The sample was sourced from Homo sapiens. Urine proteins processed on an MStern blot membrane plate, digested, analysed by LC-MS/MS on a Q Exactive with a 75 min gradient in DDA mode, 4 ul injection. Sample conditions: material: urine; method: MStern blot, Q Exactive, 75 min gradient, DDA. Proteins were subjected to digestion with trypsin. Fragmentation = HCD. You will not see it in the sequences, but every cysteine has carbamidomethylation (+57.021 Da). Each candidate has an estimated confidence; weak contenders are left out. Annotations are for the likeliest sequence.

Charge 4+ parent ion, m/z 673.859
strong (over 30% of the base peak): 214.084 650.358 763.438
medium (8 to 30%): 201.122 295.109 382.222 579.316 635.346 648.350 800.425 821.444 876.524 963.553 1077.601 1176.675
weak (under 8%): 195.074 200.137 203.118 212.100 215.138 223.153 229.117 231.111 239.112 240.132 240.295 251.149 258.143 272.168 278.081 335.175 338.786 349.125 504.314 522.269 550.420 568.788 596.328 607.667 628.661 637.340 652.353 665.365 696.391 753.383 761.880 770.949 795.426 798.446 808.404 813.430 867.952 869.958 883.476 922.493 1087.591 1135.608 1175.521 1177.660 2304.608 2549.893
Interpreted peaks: 201.122 = internal-SI, 223.153 = internal-LH-CO, 231.111 = b2-CH4SO, 251.149 = internal-LH, 258.143 = y2-H2O, 295.109 = b2, 382.222 = y6^2, 579.316 = y4, 650.358 = y5, 763.438 = y6, 770.949 = y13^2, 808.404 = b14^2, 876.524 = y7, 963.553 = y8, 1077.601 = y9, 1176.675 = y10
Candidates:
  FM[Oxidation]EDTAAEKLHKVVNSILAFREK	fairly confident, 90%
PTMs: oxidation on M2 | Matched intensity: 47% | Bond coverage: 9 of 22 | Protein match: Aminoacylase-1 (ACY1, Q03154) | Location: 210-232 | Measured neutral mass: 2691.407 Da